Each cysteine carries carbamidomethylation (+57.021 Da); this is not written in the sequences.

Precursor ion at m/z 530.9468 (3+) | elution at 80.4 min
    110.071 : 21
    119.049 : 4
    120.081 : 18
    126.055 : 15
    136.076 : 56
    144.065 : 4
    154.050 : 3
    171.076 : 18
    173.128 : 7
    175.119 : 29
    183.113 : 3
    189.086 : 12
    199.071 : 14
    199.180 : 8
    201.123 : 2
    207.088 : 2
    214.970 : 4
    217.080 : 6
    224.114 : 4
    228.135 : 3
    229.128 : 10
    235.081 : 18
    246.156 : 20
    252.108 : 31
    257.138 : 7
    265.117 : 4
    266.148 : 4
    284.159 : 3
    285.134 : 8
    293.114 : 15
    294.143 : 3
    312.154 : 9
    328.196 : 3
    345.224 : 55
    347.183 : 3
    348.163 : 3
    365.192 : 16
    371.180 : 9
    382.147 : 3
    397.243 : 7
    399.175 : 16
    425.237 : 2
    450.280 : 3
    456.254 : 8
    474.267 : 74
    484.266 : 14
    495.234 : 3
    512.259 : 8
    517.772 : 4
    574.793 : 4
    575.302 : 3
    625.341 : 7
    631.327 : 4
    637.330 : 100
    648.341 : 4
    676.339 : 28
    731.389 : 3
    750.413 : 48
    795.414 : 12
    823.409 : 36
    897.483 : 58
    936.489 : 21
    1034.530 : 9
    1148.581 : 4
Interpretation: ESLLNHFLYEVAR
P(correct): 0.99
Modifications: none
Precursor mass error: -1.0 ppm
Share of listed intensity explained: 83%
Backbone bonds with an ion: 12 of 12
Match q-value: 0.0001
Protein match: Afamin (AFM, P43652)
Organism: Homo sapiens
Neutral mass: 1589.819 Da
Fragment assignments: 175.119: y1+, 246.156: y2+, 345.224: y3+, 474.267: y4+, 637.330: y5+, 750.413: y6+, 897.483: y7+, 1034.530: y8+, 517.772: y8++, 1148.581: y9+, 574.793: y9++, 631.327: y10++, 731.389: y12++, 217.080: b2+, 229.128: y2-NH3+, 328.196: y3-NH3+, 456.254: y4-H2O+, 199.071: b2-H2O+, 312.154: b3-H2O+, 425.237: b4-H2O+, 676.339: b6-H2O+, 823.409: b7-H2O+, 936.489: b8-H2O+, 189.086: a2+, 173.128: int. SL-CO, 183.113: int. SL-H2O, 201.123: int. SL, 224.114: int. NH-CO, 228.135: int. LN, 252.108: int. NH, 257.138: int. HF-CO, 265.117: int. YE-CO, 285.134: int. HF, 293.114: int. YE, 365.192: int. LNH, 399.175: int. NHF, 512.259: int. LNHF, 110.071: H immonium, 120.081: F immonium, 136.076: Y immonium

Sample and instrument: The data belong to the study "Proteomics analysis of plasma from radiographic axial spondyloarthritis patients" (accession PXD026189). Sample organism: Homo sapiens. Sample conditions: material: depleted plasma; treatment: adalimumab; clinical group: axial spondyloarthritis, non-responder. Digestion of the proteins employed trypsin. Which instrument? Q Exactive HF.